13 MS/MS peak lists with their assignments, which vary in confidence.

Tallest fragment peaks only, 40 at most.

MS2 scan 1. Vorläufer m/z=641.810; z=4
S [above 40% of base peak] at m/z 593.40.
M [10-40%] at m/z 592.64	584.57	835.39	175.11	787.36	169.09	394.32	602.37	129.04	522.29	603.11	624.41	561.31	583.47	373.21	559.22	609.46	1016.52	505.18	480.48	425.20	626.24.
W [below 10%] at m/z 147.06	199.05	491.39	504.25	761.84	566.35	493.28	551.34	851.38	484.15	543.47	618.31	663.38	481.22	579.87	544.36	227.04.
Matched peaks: no assignments
Best match: no peptide assigned

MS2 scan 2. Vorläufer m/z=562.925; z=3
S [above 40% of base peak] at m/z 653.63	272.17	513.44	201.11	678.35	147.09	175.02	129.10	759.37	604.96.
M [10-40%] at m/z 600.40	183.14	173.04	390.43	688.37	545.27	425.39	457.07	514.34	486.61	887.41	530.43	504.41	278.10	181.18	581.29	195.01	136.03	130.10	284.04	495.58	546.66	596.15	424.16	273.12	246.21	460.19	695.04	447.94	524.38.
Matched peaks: y1 175.02; y6 688.37; y7 759.37; y8 887.41; y11++ 604.96; y12++ 653.63; b2 201.11; y13-H3PO4++ 695.04; b3-H3PO4 284.04; a2 173.04
Best match: AET(+79.97)PPSHQAGTQLNR, probable, 95%
Modifications: phosphorylation on T3

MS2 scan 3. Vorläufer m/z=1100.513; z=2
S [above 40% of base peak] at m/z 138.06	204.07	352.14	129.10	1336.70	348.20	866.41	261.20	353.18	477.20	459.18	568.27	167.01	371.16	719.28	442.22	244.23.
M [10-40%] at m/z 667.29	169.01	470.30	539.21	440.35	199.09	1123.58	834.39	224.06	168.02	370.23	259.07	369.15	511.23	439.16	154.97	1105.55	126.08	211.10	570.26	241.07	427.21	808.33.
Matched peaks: y2 261.20; y3 348.20; y4 477.20; y6 719.28; y7 866.41; y11 1336.70; b2 129.10; b5 370.23; b5-H2O 352.14; b6-H3PO4 439.16; b7-H3PO4 568.27; b8-H3PO4 667.29
Best match: AGSPGS(+79.97)EVVTLQQFLEESNK, favoured, 65%; AGS(+79.97)PGSEVVTLQQFLEESNK, outside chance, 30%; AGSPGSEVVT(+79.97)LQQFLEESNK, outside chance, 5%
Positional isomers that this scan does not fully resolve.

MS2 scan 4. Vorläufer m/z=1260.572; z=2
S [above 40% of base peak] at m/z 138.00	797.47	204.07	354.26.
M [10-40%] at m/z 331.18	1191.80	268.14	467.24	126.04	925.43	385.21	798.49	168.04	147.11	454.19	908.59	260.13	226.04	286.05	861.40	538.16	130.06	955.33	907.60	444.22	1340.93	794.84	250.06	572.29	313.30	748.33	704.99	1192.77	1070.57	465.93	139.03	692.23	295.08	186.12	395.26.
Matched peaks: no assignments
Best match: none found

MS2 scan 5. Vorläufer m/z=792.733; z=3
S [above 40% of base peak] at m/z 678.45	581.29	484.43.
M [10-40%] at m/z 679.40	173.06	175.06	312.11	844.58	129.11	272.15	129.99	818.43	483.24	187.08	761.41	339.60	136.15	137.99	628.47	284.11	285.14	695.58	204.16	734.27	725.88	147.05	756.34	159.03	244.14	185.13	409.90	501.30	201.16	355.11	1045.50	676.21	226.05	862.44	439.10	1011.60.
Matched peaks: no assignments
Best match: no confident match

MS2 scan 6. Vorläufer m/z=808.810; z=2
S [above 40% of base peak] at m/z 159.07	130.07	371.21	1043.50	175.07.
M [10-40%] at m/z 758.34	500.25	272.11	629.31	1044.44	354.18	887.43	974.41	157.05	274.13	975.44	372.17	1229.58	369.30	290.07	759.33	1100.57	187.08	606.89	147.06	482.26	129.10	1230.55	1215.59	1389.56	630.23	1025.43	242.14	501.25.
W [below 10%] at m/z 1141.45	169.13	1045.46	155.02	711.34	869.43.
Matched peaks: y2 274.13; y3 371.21; y4 500.25; y5 629.31; y6 758.34; y7 887.43; y8 974.41; y9 1141.45; b3 290.07; y3-NH3 354.18; y4-H2O 482.26; y7-H2O 869.43; y9-H3PO4 1043.50; y10-H3PO4 1229.58; b3-H2O 272.11; a2 147.06; b2-H2O or y1-H2O 157.05; y1 or b2 175.07; immonium W 159.07; y3 iso1 372.17; y4 iso1 501.25; y5 iso1 630.23; y6 iso1 759.33; y8 iso1 975.44; y9-H3PO4 iso1 1044.44; y10-H3PO4 iso1 1230.55
Best match: SSDWS(+79.97)SEEEEPVR, probable, 85%; SSDWSS(+79.97)EEEEPVR, outside chance, 10%
Positional isomers that this scan does not fully resolve.
Modifications: phosphorylation on S5

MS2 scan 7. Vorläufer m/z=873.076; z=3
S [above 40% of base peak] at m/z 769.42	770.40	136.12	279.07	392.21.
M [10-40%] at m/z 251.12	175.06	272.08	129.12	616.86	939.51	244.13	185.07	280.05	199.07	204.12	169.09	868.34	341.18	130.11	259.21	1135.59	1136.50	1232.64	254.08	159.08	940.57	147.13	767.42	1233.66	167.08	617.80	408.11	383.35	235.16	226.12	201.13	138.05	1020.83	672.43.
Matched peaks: no assignments
Best match: no confident match

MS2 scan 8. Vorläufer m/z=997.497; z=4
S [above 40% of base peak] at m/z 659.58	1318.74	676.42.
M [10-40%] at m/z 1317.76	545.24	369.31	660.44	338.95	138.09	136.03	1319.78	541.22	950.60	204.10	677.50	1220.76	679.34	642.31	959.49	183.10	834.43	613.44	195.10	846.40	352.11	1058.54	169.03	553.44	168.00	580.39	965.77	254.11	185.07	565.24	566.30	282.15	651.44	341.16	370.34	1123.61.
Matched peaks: no assignments
Best match: unassigned

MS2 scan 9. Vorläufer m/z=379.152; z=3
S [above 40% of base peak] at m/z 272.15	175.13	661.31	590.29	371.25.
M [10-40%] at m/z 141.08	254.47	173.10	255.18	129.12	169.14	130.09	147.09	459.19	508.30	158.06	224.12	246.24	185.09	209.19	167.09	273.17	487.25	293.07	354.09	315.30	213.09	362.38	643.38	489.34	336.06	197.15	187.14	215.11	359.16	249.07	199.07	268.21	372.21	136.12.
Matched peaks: y1 175.13; y2 272.15; y3 371.25; y4 508.30; y4++ 254.47; b2-H3PO4 199.07; y3 iso1 372.21
Best match: ES(+79.97)DSEHVPR, probable, 85%; ESDS(+79.97)EHVPR, outside chance, 10%
Positional isomers that this scan does not fully resolve.
Modifications: phosphorylation on S2

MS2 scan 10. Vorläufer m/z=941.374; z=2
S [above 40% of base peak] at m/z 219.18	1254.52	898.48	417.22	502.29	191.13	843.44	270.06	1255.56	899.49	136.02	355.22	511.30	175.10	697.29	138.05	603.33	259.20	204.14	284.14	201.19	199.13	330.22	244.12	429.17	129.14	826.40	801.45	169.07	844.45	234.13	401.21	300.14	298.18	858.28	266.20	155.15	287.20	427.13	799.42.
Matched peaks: no assignments
Best match: not identified

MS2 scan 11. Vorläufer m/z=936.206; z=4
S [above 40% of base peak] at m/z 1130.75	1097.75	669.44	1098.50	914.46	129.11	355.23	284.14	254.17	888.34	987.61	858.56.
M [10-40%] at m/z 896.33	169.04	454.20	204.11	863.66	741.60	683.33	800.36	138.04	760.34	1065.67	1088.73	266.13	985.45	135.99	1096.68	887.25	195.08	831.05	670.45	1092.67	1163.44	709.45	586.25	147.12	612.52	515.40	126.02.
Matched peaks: no assignments
Best match: no reliable match

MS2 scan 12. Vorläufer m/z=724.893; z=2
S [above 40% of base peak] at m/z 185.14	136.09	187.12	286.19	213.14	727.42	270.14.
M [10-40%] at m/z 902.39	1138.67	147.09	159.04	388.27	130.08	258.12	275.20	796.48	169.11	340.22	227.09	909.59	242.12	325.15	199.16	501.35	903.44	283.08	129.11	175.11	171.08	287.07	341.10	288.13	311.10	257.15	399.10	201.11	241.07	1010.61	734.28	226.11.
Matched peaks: y1 147.09; y2 275.20; y3 388.27; y4 501.35; y6 727.42; b2 213.14; b3 270.14; y1-H2O 129.11; y1-NH3 130.08; y2-H2O 257.15; y2-NH3 258.12; y7-H3PO4 796.48; y8-H3PO4 909.59; y9-H3PO4 1010.61; y11-H3PO4 1138.67; a2 185.14; a3 242.12
Best match: VLGATLS(+79.97)PELIQK, probable, 95%
Modifications: phosphorylation on S7

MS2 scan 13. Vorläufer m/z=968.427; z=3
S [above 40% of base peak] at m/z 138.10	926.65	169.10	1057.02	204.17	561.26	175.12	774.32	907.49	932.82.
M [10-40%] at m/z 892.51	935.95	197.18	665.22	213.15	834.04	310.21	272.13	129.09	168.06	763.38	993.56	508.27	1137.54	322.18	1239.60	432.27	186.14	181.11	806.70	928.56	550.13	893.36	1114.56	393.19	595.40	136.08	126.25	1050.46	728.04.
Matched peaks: no assignments
Best match: no reliable match

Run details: Species sampled: Mus musculus. MS instrument: Orbitrap Fusion Lumos. Expect fragment mass errors of up to 0.5 m/z.